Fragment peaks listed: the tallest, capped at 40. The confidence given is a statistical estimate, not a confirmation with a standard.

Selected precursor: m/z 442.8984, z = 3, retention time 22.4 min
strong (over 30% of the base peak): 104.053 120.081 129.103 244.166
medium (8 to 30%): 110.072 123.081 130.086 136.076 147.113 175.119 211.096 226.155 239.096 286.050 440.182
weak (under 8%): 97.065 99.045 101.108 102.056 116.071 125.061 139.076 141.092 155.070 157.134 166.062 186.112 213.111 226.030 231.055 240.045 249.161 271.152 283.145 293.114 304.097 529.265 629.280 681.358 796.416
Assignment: MGDVKEYFIPK
Estimated confidence: fairly high
Runners-up: none
Chemical formula: C62H95N13O17S; Calculated mass: 1325.6690 Da; Observed mass: 1325.673 Da
Labelled peaks: 101.108 -> K immonium; 102.056 -> E immonium; 104.053 -> M immonium; 120.081 -> F immonium; 129.103 -> y_1-H2O; 130.086 -> y_1-NH3; 136.076 -> Y immonium; 147.113 -> y_1; 226.155 -> y_2-H2O; 244.166 -> y_2; 293.114 -> int EY; 304.097 -> b_3; 440.182 -> int EYF; 796.416 -> y_6

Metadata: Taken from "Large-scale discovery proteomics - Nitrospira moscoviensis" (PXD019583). organism=Nitrospira moscoviensis. Recorded for this sample: strain: M-1; genome: NZ_CP011801.1; material: cells; medium: NOB mineral salts medium with nitrite; setting: membrane bioreactor, steady state; extract: membrane protein fraction (DDM solubilised). Proteolysis: trypsin. Run on Q Exactive.